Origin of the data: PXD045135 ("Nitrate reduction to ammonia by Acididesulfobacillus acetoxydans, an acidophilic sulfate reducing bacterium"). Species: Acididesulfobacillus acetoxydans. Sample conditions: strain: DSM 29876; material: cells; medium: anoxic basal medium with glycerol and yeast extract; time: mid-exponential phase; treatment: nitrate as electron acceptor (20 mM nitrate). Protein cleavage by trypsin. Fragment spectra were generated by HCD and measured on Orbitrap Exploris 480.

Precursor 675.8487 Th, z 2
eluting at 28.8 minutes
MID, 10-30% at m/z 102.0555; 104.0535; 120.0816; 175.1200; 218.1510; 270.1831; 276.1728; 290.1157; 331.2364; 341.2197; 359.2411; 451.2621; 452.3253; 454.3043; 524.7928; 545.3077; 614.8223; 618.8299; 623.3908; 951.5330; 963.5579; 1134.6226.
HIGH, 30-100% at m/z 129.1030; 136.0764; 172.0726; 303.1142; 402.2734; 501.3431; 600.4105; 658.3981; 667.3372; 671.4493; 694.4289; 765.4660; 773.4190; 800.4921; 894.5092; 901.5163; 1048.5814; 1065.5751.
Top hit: NGMFKDIGEALR (confidence 99%)
Modified residues: none; Chemical formula: C58H95N17O18S; Monoisotopic mass: 1349.6762 Da; Mass error: +4.9 ppm; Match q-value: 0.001; From protein: Dihydropteroate synthase, DHPS (DEACI_1300, A0A8S0XC08); Precursor neutral mass: 1349.683 Da; Residues the ladder does not order: G8-E9, A10-L11
Marked peaks: 102.0555 -> imm E, 104.0535 -> imm M, 120.0816 -> imm F, 172.0726 -> b2, 175.1200 -> y1, 303.1142 -> b3, 359.2411 -> y3, 451.2621 -> y8^2, 524.7928 -> y9^2, 545.3077 -> y5, 618.8299 -> y11^2, 658.3981 -> y6, 667.3372 -> parent-17^2, 773.4190 -> y7, 901.5163 -> y8, 1048.5814 -> y9